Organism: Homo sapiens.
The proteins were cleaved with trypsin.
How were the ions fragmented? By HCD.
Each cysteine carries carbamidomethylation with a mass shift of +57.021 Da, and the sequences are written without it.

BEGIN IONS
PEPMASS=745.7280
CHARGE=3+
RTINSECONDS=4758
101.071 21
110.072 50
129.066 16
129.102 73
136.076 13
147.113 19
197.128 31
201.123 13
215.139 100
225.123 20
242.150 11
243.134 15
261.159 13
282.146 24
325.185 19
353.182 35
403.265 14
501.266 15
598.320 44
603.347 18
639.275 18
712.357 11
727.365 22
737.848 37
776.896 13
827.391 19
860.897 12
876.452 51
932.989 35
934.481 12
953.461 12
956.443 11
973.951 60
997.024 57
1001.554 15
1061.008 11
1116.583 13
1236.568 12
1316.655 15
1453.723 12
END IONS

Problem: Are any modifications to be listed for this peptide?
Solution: Reportable modification: yes; deamidation on N12.

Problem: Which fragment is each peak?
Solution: 147.113 [y1] | 403.265 [y4] | 603.347 [y6] | 1001.554 [y10] | 1116.583 [y11] | 1316.655 [y13] | 1453.723 [y14] | 727.365 [y14^2] | 776.896 [y15^2] | 876.452 [y17^2] | 932.989 [y18^2] | 997.024 [y20^2] | 243.134 [b2] | 129.102 [y1-H2O] | 225.123 [b2-H2O] | 282.146 [b3-H2O] | 353.182 [b4-H2O] | 215.139 [a2] | 129.066 [internal-GA] | 242.150 [internal-IGA] | 101.071 [immonium Q] | 110.072 [immonium H]

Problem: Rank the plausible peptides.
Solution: {"EIGAIAQVHAEN(deam)GDLIAEGAKK": "99%"}

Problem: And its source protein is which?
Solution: Dihydropyrimidinase (DPYS, Q14117), residues 184 to 205.

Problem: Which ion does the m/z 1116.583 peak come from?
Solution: It is y11 at m/z 1116.583: the last 11 residues (NGDLIAEGAKK), charge 1+.

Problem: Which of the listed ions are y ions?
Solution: y1, y4, y6, y10, y11, y13, y14, y15, y17, y18 and y20.

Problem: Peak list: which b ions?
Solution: b2.